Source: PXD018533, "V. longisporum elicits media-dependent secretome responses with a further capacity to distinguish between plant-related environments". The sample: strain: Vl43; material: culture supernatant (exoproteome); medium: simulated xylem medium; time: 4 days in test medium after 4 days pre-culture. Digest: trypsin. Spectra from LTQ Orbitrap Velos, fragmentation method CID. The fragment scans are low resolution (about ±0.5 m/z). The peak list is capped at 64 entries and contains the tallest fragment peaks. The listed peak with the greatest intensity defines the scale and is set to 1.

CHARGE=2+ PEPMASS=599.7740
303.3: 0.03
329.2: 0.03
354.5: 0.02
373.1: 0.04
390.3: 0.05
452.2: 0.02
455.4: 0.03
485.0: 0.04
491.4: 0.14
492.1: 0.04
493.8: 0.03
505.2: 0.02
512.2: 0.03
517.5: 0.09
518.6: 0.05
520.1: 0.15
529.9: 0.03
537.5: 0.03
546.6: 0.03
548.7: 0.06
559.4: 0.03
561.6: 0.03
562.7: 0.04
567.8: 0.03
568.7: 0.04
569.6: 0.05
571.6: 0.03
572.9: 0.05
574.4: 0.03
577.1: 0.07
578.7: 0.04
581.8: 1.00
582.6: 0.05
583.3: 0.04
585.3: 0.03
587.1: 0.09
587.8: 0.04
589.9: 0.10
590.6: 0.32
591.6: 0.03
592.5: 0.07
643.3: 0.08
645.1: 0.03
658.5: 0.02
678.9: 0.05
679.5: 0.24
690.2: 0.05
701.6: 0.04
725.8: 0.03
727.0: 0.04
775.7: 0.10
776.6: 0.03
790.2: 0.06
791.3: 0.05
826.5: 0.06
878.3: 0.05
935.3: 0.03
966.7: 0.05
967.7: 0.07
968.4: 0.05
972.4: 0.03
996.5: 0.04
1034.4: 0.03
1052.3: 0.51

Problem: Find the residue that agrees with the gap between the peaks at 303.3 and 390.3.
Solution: A gap of 87.0 fits serine (S), residue mass 87.0.

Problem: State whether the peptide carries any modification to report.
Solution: Affirmative: cyclisation to pyroglutamate on the N-terminus and carbamidomethylation on C3.

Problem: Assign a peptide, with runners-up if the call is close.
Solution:
#1 [Gln->pyro-Glu]-QTC[Carbamidomethyl]FSTTSGVK (confidence 0.99)

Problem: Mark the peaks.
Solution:
y3 303.3
b3 373.1
y4 390.3
y5 491.4
b4 520.1
y6-H2O 574.4
prec-H2O 2+ 590.6
y7 679.5
y8 826.5
b8-H2O 878.3
b9-H2O 935.3
b10-H2O 1034.4
b10 1052.3

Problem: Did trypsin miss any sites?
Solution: Missed sites: 0.

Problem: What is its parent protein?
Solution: AA1-like domain-containing protein (BN1708_007428, A0A0G4M056), residues 26 to 36.

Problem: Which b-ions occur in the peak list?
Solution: b3, b4 and b10.

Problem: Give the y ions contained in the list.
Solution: y3, y4, y5, y7 and y8.